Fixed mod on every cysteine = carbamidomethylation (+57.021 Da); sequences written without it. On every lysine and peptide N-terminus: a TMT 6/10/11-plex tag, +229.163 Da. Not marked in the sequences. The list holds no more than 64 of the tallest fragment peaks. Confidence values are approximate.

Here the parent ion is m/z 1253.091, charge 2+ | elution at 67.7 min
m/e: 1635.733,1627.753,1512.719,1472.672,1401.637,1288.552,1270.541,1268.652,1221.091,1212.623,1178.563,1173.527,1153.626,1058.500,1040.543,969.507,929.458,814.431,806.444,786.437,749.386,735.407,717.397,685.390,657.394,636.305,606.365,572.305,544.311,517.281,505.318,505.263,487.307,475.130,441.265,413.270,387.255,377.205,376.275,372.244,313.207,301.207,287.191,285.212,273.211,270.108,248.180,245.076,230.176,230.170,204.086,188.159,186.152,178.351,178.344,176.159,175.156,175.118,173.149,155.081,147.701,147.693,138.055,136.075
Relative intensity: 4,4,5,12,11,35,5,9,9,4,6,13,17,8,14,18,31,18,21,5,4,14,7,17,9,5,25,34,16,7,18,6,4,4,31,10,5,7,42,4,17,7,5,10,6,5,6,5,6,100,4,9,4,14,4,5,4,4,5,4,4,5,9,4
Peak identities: 230.17 cleaved tag; 376.28 y1; 1288.55 b9-64; 572.31 b3-64; 929.46 b6-64; 441.27 b2-64; 606.37 y3; 806.44 y5; 969.51 y6; 505.32 y2; 814.43 b5-64; 1153.63 y8; 685.39 b4-64; 735.41 y4; 1040.54 y7; 1173.53 b8-64; 1472.67 b11-64; 1401.64 b10-64; 1221.09 precursor-64^2; 1268.65 y9; 1058.50 b7-64; 377.21 b1; 717.40 y4-18; 505.26 b2; 1512.72 y11; 636.31 b3; 475.13 internal-DEDD; 1635.73 b12-64; 136.08 immonium Y; 749.39 b4; 1627.75 y12; 487.31 y2-18
Rank 1: M(+15.99)QMLEDEDDLAYAETEK (99%)
Elemental formula: C100[13C]8H171N21[15N]2O40S2
Calculated mass: 2504.1704 Da
Intensity explained: 72%
Order taken from the database: E7-D8

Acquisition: The study covers Homo sapiens and Mus musculus. Cryo-pulverized tumors lysed in 8M urea, LysC/trypsin digested, TMT11 labelled, high-pH RP fractionated (96 to 25 fractions); Fe-NTA phosphopeptide enrichment; Easy-nLC 1200 with Orbitrap Fusion Lumos, HCD. Recorded for this sample: material: patient-derived xenograft tumor; clinical group: ER-positive breast cancer; fraction: 04. Peptides were produced with trypsin as the protease. Which fragmentation method? HCD.